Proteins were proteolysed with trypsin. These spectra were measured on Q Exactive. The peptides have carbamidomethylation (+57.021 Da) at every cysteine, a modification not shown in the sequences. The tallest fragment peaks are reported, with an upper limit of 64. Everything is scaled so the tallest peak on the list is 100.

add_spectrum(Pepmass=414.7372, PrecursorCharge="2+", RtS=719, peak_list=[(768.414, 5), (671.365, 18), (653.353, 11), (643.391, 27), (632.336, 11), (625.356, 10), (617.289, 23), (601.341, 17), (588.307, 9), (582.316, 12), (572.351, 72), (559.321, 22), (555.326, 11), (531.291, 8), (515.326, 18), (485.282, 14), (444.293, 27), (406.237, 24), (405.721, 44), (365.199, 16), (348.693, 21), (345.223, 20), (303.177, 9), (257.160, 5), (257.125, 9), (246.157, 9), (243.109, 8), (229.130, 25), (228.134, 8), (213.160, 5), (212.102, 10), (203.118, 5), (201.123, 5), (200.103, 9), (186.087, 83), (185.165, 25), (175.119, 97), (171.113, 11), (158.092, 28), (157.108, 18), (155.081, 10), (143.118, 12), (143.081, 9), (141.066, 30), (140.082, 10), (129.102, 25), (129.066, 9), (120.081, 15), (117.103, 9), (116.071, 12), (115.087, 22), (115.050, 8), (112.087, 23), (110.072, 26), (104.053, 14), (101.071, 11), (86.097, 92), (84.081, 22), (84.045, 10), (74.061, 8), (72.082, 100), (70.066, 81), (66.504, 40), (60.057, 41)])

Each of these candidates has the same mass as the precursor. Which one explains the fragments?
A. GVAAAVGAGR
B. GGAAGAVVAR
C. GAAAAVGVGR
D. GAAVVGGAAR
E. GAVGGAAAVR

GGAAGAVVAR, option B. Ion types: b and y; matched: 4 for A, 10 for B, 3 for C, 4 for D and 5 for E.

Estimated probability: 0.99
Explained peaks:
175.119	y1
246.157	y2
345.223	y3
444.293	y4
515.326	y5
572.351	y6
643.391	y7
115.050	b2
186.087	b3
257.125	b4
157.108	y1-H2O
229.130	y2-NH3
555.326	y6-NH3
158.092	a3
200.103	GAA internal
228.134	GAV internal
72.082	imm(V)
112.087	imm(R-NH3)